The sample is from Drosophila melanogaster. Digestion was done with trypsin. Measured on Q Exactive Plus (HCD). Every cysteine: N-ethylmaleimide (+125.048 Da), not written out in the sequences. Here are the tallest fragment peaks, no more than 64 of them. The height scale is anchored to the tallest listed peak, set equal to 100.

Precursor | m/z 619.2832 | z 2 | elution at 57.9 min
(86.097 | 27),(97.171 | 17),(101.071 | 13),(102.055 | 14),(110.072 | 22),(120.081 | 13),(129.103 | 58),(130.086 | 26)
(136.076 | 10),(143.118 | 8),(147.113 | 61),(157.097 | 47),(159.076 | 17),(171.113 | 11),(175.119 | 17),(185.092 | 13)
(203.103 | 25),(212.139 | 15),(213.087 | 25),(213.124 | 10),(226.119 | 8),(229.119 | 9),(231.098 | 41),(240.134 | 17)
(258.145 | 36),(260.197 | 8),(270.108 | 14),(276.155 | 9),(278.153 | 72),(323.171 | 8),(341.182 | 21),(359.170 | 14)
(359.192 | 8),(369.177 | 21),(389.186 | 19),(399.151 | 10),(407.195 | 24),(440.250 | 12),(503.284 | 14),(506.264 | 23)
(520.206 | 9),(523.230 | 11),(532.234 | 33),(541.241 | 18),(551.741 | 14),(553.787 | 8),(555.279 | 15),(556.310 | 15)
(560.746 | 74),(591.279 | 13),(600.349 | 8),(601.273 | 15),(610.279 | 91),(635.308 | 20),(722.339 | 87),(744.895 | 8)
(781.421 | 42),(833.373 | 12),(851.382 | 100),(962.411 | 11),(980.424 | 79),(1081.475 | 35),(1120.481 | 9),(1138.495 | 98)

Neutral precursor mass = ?
1236.552 Da = 2 × (m/z − 1.00728).

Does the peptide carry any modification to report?
Negative.

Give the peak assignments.
- 851.382: y7
- 1138.495: y10
- 610.279: p-H2O++
- 722.339: y6
- 980.424: y8
- 560.746: y10-H2O++
- 278.153: y2
- 147.113: y1
- 129.103: a2
- 157.097: b2
- 231.098: TE internal
- 258.145: b3
- 1081.475: y9
- 532.234: y9-H2O++
- 130.086: y1-NH3
- 203.103: TE-CO internal
- 213.087: TE-H2O internal
- 407.195: y3
- 506.264: y4
- 369.177: b4-H2O
- 635.308: y5
- 389.186: y3-H2O
- 541.241: y9++
- 159.076: GT internal
- 240.134: b3-H2O
- 102.055: imm. E
- 833.373: y7-H2O
- 962.411: y8-H2O
- 229.119: EV internal
- 1120.481: y10-H2O

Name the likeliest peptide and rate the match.
VGTEESEVEMK
Certainty: firm, 99%

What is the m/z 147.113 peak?
m/z 147.113 = y1; the last residue (K), charge 1+.

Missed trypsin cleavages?
No missed sites.